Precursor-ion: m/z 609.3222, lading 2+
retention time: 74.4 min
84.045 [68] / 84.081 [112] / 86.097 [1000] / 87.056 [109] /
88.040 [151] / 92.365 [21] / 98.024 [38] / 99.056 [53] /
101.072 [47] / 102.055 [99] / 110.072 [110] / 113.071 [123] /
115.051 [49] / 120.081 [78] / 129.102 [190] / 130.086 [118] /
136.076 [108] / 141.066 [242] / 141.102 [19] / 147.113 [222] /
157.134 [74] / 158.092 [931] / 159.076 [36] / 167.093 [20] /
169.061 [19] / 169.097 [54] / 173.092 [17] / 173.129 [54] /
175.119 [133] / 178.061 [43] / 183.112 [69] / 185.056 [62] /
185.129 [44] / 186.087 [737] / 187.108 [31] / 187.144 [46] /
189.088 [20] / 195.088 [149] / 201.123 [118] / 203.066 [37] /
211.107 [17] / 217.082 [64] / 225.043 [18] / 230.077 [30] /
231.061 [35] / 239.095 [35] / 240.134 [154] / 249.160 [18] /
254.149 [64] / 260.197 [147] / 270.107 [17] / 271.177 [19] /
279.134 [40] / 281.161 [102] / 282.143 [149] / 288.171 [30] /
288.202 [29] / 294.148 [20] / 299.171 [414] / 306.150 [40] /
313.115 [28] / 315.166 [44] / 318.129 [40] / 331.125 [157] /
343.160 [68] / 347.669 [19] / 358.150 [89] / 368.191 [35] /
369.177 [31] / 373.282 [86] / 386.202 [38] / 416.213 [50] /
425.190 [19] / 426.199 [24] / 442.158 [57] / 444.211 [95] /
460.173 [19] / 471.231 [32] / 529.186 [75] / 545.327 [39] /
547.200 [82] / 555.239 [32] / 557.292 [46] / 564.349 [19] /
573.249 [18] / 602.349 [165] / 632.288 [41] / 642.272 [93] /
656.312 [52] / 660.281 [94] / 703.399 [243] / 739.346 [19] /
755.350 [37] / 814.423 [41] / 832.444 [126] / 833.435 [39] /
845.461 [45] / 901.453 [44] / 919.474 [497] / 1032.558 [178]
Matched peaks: {"y1 +K": 147.113, "y2 +I": 260.197, "y3 +I": 373.282, "y5 +GD": 545.327, "y6 +G": 602.349, "y7 +T": 703.399, "y8 +E": 832.444, "y9 +S": 919.474, "y10 +L": 1032.558, "b2 +NA": 186.087, "b3 +L": 299.171, "b4 +S": 386.202, "y1-H2O": 129.102, "y1-NH3": 130.086, "y8-H2O": 814.423, "b2-NH3": 169.061, "b3-H2O": 281.161, "b3-NH3": 282.143, "b4-H2O": 368.191, "b4-NH3": 369.177, "a1": 87.056, "a2": 158.092, "a3": 271.177, "int. GG": 115.051, "int. TG-H2O": 141.066, "int. AL-CO": 157.134, "int. TG": 159.076, "int. LS-CO": 173.129, "int. LS-H2O": 183.112, "int. AL": 185.129, "int. SE-CO": 189.088, "int. LS": 201.123, "int. SE": 217.082, "int. GGD": 230.077, "int. SET": 318.129, "int. TGGD": 331.125, "int. GGDI": 343.160, "imm. E-H2O": 84.045, "imm. K-NH3": 84.081, "imm. L/I": 86.097, "imm. D": 88.040, "imm. E": 102.055}
Assignment: NALSETGGDIIK
Confidence in the match: secure, 99%
PTMs: none
Calculated mass: 1216.6299 Da
Matched intensity: 71%
Bond coverage: 9 of 11
From protein: Elongation factor Ts, mitochondrial (LOC100804285, I1L4K9)
Location: 709-720
Organism: Glycine max
Observed mass: 1216.630 Da

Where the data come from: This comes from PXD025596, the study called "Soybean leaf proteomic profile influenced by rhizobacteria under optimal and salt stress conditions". Source organism: Glycine max. Experimental condition: material: leaf; setting: growth chamber, vermiculite; time: 28 days after planting. Proteins were digested with trypsin. The mass spectrometer was Q Exactive HF.